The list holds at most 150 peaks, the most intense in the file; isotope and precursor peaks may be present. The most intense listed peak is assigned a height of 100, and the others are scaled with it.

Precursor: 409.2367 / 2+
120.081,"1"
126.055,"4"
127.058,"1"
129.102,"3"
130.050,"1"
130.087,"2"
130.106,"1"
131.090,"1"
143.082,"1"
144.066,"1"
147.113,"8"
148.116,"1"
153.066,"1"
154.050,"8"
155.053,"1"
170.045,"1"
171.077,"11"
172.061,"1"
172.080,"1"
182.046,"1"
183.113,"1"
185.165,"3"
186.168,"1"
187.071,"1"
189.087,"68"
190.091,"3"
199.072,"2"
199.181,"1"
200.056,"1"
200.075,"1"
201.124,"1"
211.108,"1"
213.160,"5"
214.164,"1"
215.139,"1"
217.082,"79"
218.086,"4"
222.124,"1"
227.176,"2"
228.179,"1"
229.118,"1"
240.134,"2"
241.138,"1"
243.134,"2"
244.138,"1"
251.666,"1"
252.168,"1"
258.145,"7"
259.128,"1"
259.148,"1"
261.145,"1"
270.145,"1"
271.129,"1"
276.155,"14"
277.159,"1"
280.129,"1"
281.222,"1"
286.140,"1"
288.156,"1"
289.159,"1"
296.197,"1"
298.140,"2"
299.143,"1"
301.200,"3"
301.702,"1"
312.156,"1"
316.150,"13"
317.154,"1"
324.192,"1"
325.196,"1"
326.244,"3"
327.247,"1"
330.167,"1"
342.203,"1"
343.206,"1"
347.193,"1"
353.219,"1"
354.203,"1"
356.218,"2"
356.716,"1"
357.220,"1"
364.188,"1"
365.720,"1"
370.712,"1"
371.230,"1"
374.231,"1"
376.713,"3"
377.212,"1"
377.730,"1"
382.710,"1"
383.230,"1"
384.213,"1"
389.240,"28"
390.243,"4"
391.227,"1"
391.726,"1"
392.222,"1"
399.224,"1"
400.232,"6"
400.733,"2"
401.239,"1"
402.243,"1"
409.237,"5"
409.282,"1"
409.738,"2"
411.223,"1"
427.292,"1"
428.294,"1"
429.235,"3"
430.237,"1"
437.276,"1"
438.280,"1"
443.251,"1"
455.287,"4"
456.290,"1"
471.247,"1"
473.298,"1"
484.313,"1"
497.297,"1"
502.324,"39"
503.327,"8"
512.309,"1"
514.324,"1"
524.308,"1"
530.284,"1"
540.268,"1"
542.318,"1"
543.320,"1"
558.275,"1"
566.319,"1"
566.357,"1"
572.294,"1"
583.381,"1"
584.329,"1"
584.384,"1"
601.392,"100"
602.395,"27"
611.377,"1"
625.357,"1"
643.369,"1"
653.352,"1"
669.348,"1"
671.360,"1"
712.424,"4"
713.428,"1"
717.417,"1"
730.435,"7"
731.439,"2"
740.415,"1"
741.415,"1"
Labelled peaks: 147.113 y1 +K, 276.155 y2 +E, 389.240 y3 +L, 502.324 y4 +I, 251.666 y4(2+), 601.392 y5 +V, 301.200 y5(2+), 730.435 y6 +E, 365.720 y6(2+), 217.082 b2 +SE, 316.150 b3 +V, 429.235 b4 +I, 542.318 b5 +L, 671.360 b6 +E, 129.102 y1-H2O, 130.087 y1-NH3, 258.145 y2-H2O, 259.128 y2-NH3, 371.230 y3-H2O, 484.313 y4-H2O, 583.381 y5-H2O, 712.424 y6-H2O, 199.072 b2-H2O, 298.140 b3-H2O, 411.223 b4-H2O, 524.308 b5-H2O, 653.352 b6-H2O, 189.087 a2, 288.156 a3, 401.239 a4, 514.324 a5, 643.369 a6, 400.232 prec-H2O(2+), 409.237 prec(2+), 185.165 int(VI-CO), 199.181 int(IL-CO), 201.124 int(EV-CO), 211.108 int(EV-H2O), 213.160 int(VI), 215.139 int(LE-CO), 227.176 int(IL), 229.118 int(EV), 243.134 int(LE), 324.192 int(EVI-H2O), 326.244 int(VIL), 342.203 int(EVI), 356.218 int(ILE), 455.287 int(EVIL), 130.106 y1-H2O+i, 131.090 y1-NH3+i, 148.116 y1+i, 186.168 int(VI-CO)+i, 190.091 a2+i, 200.075 b2-H2O+i, 214.164 int(VI)+i, 218.086 b2+i, 228.179 int(IL)+i, 244.138 int(LE)+i, 252.168 y4(2+)+i, 259.148 y2-H2O+i, 277.159 y2+i, 289.159 a3+i, 299.143 b3-H2O+i, 301.702 y5(2+)+i, 317.154 b3+i, 325.196 int(EVI-H2O)+i, 327.247 int(VIL)+i, 343.206 int(EVI)+i, 357.220 int(ILE)+i, 390.243 y3+i, 400.733 prec-H2O(2+)+i, 402.243 a4+i, 409.738 prec(2+)+i, 430.237 b4+i, 456.290 int(EVIL)+i, 503.327 y4+i, 543.320 b5+i, 584.384 y5-H2O+i, 602.395 y5+i, 713.428 y6-H2O+i, 731.439 y6+i
Proposed peptide: SEVILEK, 99%
Modified residues: none; Molecular formula: C36H64N8O13; Error: -0.5 ppm; Intensity explained: 91%; Backbone bonds with an ion: 6 of 6; Neutral mass: 816.459 Da; Order not fixed by the main ion series: none

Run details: Conditions of this sample: run type: standard. The technique used to fragment the peptides was HCD. The peptides are synthetic standards.